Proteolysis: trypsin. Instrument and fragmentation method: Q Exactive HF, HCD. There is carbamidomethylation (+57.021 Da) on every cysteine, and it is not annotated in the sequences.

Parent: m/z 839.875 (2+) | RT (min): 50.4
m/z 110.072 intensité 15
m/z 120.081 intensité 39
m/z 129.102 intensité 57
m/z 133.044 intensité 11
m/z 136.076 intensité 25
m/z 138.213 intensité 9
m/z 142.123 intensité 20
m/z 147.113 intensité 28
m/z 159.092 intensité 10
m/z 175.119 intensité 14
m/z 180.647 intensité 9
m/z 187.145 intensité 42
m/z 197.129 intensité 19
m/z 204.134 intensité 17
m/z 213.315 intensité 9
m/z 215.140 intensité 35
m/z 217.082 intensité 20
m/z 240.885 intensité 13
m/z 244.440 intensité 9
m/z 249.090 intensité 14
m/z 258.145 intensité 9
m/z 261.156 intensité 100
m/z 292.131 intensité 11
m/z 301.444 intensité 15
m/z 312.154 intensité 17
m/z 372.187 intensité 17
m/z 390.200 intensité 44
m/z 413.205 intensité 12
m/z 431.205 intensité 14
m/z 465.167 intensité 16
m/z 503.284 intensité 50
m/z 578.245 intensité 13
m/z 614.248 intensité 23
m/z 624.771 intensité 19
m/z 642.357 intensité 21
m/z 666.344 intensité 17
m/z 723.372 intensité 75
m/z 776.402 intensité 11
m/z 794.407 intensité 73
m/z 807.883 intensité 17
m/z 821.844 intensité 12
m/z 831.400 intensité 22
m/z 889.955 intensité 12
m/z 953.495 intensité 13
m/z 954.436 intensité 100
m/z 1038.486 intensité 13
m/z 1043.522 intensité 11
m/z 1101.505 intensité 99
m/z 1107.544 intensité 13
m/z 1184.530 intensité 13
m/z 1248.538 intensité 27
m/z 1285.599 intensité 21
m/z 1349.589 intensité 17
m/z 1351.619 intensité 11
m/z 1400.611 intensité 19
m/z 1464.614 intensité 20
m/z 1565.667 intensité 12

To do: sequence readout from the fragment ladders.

Charge 2+ and m/z 839.875 put the neutral mass of the precursor at 1677.735 Da.

y ladder, starting at 19.018 for water plus a proton, read from the C-terminus:
y1 147.113: +128.095 = K
y2 204.134: +57.021 = G
y3 261.156: +57.022 = G
y4 390.200: +129.044 = E
y5 503.284: +113.084 = L/I
y6 666.344: +163.060 = Y
y7 723.372: +57.028 = G
y8 794.407: +71.035 = A
y9 954.436: +160.029 = C(+57.02)
y10 1101.505: +147.069 = F
y11 1248.538: +147.033 = M(+15.99)
y12 1349.589: +101.051 = T
y13 1464.614: +115.025 = D
y14 1565.667: +101.053 = T
How far from the last y ion to MH+? 113.08 = L/I

For the b series, read from the N-terminus and start from a proton (1.007):
b2 215.140: +214.133 = a gap that fits L/I + T (order open)
b ion 578.245: +363.105 = a gap, not read here

The sequence assigned to this spectrum is ITDTM(+15.99)FCAGYLEGGK, and its computed mass is 1677.738 Da. Caveat: nothing in these steps tells L from I.

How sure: confident, 99%
Ion assignments:
147.113 → y1
204.134 → y2
261.156 → y3
390.200 → y4
503.284 → y5
666.344 → y6
723.372 → y7
794.407 → y8
954.436 → y9
1101.505 → y10
1248.538 → y11
624.771 → y11++
1349.589 → y12
1464.614 → y13
1565.667 → y14
215.140 → b2
578.245 → b5
129.102 → y1-H2O
372.187 → y4-H2O
776.402 → y8-H2O
1400.611 → y13-CH4SO
197.129 → b2-H2O
312.154 → b3-H2O
413.205 → b4-H2O
187.145 → a2
807.883 → p-CH4SO++
217.082 → int. TD
249.090 → int. TM(+15.99)
292.131 → int. AGY
465.167 → int. TDTM(+15.99)
120.081 → imm F
133.044 → imm C(cam)
136.076 → imm Y